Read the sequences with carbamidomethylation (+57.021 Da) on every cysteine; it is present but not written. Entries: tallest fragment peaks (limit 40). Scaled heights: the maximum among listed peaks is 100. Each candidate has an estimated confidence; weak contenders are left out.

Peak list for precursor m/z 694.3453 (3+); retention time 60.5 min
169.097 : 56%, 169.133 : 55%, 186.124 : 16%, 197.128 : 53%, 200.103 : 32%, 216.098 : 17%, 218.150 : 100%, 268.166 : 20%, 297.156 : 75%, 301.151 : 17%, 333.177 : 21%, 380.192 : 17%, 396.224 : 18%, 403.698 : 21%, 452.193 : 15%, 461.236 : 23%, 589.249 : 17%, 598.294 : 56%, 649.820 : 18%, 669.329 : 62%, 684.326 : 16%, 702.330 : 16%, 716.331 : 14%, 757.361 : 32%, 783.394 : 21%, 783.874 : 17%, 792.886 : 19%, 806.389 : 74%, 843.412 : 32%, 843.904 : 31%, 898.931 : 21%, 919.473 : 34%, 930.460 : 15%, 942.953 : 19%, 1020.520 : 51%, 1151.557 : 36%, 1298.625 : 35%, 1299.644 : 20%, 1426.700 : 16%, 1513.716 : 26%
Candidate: APVAGATEKPSDSYVQSFAR
Match probability: 60%
Other possibilities: other [40%]
Measured neutral mass: 2080.014 Da
Ion assignments: 169.097 (b(2)) | 268.166 (b(3)) | 396.224 (b(5)) | 684.326 (y(12)-NH3^2) | 757.361 (y(13)^2) | 792.886 (b(16)-NH3^2) | 843.412 (y(15)^2) | 898.931 (y(17)-NH3^2) | 1513.716 (y(13))

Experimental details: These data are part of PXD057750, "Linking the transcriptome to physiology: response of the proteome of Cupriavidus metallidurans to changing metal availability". The sample was taken from Cupriavidus metallidurans CH34. Sample conditions: medium: Tris-buffered mineral salt medium with sodium gluconate. Protease for the digest: trypsin. Note that the data were acquired on Orbitrap Exploris 480 with HCD fragmentation.